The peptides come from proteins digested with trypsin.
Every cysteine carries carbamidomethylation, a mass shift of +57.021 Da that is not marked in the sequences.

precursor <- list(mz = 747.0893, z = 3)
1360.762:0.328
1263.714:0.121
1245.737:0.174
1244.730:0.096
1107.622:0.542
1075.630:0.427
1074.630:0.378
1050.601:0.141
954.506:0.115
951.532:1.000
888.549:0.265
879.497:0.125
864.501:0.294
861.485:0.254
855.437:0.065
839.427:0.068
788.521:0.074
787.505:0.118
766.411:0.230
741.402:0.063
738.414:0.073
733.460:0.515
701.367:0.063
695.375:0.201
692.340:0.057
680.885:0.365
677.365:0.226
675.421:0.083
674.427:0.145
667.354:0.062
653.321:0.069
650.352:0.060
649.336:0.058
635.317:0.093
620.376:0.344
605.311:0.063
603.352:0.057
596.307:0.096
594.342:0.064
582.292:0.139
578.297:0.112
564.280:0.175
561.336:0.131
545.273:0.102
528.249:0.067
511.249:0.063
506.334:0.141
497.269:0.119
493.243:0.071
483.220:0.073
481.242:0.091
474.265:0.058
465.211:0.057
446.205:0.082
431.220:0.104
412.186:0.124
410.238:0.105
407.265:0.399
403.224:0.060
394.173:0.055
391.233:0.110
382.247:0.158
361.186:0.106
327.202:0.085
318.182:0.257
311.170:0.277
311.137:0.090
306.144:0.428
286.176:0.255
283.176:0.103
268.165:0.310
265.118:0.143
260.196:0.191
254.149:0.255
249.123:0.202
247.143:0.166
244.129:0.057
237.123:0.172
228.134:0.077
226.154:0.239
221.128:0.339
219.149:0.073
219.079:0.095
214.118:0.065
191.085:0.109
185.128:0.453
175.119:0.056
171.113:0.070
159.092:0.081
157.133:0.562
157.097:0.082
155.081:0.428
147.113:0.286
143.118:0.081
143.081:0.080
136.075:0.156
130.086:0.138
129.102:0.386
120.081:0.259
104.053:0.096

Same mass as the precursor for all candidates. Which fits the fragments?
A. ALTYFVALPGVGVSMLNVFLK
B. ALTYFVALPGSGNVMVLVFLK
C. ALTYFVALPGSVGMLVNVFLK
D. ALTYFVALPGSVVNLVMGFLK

Answer A: ALTYFVALPGVGVSMLNVFLK.

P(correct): 99%
Matched peaks: 147.113 y_1, 260.196 y_2, 407.265 y_3, 506.334 y_4, 620.376 y_5, 733.460 y_6, 864.501 y_7, 951.532 y_8, 1050.601 y_9, 1107.622 y_10, 1263.714 y_12, 1360.762 y_13, 680.885 y_13 2+, 185.128 b_2, 286.176 b_3, 596.307 b_5, 695.375 b_6, 766.411 b_7, 879.497 b_8, 129.102 y_1-H2O, 130.086 y_1-NH3, 603.352 y_5-NH3, 268.165 b_3-H2O, 578.297 b_5-H2O, 677.365 b_6-H2O, 861.485 b_8-H2O, 157.133 a_2, 738.414 a_7, 143.118 internal-VA-CO, 155.081 internal-PG, 157.097 internal-GV, 171.113 internal-VA, 191.085 internal-SM-CO, 214.118 internal-NV, 219.079 internal-SM, 219.149 internal-FV-CO, 228.134 internal-LN, 237.123 internal-TY-CO, 244.129 internal-GVS, 247.143 internal-FV, 254.149 internal-PGV, 265.118 internal-TY, 311.137 internal-YF, 311.170 internal-PGVG, 318.182 internal-FVA, 327.202 internal-LNV, 361.186 internal-NVF, 394.173 internal-TYF-H2O, 410.238 internal-PGVGV, 412.186 internal-TYF, 446.205 internal-SMLN, 481.242 internal-YFVA, 497.269 internal-PGVGVS, 104.053 imm. M, 120.081 imm. F, 136.075 imm. Y
Further peaks fit a co-eluting peptide: TFGIWTLLSSVIR [z=2] - 175.119 y_1, 249.123 b_2, 306.144 b_3, 561.336 y_5, 605.311 b_5, 787.505 y_7, 888.549 y_8, 1074.630 y_9, 1244.730 y_11